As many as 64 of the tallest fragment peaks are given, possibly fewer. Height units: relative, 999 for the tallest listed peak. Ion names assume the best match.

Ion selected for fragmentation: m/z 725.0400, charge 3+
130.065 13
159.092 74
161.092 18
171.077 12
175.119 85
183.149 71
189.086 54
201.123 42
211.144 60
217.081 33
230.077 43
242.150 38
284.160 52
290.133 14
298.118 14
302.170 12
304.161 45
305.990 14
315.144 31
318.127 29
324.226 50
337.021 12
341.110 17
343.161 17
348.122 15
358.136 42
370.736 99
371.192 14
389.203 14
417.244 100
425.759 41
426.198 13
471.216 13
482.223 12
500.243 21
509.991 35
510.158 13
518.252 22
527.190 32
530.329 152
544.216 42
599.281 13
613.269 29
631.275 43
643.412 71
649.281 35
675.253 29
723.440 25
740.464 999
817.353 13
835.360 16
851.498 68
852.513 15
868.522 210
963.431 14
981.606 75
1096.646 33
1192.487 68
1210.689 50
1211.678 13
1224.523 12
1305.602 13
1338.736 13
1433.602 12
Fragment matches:
  175.119 y1+
  304.161 y2+
  417.244 y3+
  530.329 y4+
  643.412 y5+
  740.464 y6+
  370.736 y6++
  868.522 y7+
  981.606 y8+
  1338.736 y11+
  189.086 b2+
  302.170 b3+
  389.203 b4+
  649.281 b6+
  835.360 b7+
  1192.487 b10+
  723.440 y6-NH3+
  851.498 y7-NH3+
  425.759 y7-H2O++
  171.077 b2-H2O+
  284.160 b3-H2O+
  371.192 b4-H2O+
  631.275 b6-H2O+
  817.353 b7-H2O+
  161.092 a2+
  183.149 internal PL-CO
  201.123 internal SI
  211.144 internal PL
  217.081 internal SE
  230.077 internal ND
  242.150 internal LQ
  290.133 internal MW-CO
  315.144 internal WQ
  318.127 internal MW
  324.226 internal PLL
  343.161 internal NDL
  348.122 internal SEM
  358.136 internal QND
  471.216 internal QNDL
  544.216 internal WQND
  159.092 imm W
Interpretation: TSISEMWQNDLQPLLIER
Confidence: almost certain
Mods: none; Calculated mass: 2172.0885 Da; Matched intensity: 87%; Neutral mass: 2172.098 Da

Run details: organism=Homo sapiens. Ion dissociation was performed by HCD.